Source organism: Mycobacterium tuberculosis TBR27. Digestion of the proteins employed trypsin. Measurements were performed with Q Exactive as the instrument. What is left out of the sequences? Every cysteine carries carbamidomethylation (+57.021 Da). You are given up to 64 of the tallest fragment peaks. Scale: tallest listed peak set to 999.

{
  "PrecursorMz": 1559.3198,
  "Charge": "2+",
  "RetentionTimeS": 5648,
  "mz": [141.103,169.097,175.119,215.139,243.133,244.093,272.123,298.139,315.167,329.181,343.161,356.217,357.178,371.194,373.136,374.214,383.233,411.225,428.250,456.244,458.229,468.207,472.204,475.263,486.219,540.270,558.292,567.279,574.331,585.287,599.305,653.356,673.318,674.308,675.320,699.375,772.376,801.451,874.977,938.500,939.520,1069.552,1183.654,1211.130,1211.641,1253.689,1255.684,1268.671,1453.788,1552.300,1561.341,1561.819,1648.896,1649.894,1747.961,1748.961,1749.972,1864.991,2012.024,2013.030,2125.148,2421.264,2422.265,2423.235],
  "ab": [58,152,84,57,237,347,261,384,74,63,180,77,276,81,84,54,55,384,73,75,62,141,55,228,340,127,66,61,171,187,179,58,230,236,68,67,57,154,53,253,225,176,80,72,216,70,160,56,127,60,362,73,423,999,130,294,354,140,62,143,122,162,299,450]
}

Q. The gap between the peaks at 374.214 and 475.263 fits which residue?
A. Subtraction gives 101.049, which matches the residue mass of threonine (T) (101.048).

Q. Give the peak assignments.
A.
y1: 175.119
internal-DGA: 244.093
b3: 272.123
internal-PAE: 298.139
a4: 315.167
b4: 343.161
internal-IEL: 356.217
internal-DGAI: 357.178
internal-GAIE: 371.194
y3: 374.214
internal-ELPA: 411.225
a5: 428.250
b5: 456.244
y4-NH3: 458.229
y4: 475.263
internal-PAELF: 558.292
b6-H2O: 567.279
y5: 574.331
b6: 585.287
internal-PAELFD: 673.318
y7: 801.451
y9: 1069.552
y11: 1253.689
y15: 1648.896
y16: 1747.961

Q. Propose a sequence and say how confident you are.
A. VDGAIELPAELFDVPANIALMHQVVTAQR (high)

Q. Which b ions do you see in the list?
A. b3, b4, b5 and b6.

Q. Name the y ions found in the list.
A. y1, y3, y4, y5, y7, y9, y11, y15 and y16.